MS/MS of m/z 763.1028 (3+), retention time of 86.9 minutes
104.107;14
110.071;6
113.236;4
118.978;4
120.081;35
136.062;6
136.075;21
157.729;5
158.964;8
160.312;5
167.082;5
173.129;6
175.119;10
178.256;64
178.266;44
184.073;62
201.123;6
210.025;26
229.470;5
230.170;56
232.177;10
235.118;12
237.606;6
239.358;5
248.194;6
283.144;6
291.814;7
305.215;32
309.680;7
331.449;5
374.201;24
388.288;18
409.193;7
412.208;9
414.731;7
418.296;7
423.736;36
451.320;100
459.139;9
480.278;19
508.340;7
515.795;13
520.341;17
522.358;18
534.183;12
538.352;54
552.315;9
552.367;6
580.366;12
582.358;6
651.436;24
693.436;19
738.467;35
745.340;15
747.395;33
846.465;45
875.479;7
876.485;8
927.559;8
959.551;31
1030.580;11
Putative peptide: [TMTpro]-NAQEVLASDGFLSLSK[TMTpro] 99%
Modified residues: a TMTpro tag on the N-terminus and a TMTpro tag on K16; Formula: C89[13C]14H169N21[15N]4O32; Mass error: +6.5 ppm; Source protein: BTB/POZ domain-containing protein 9 (Btbd9, Q8C726); Residues: 168-183; Species: Mus musculus; Precursor neutral mass: 2286.287 Da; Stretches of unproven order: N1-E4, S8-L12
Annotated peaks: 451.320: y(1) | 538.352: y(2) | 846.465: b(5) | 738.467: y(4) | 120.081: F immonium | 747.395: b(4) | 305.215: cleaved tag | 959.551: b(6) | 651.436: y(3) | 520.341: y(2)-H2O | 1030.580: b(7)

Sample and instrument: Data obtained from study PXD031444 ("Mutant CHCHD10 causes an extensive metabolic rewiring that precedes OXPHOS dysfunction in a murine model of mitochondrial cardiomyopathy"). Source organism: Mus musculus. Recorded for this sample: material: heart. Digest: trypsin. Spectra were acquired by HCD fragmentation; the instrument was Orbitrap Fusion Lumos.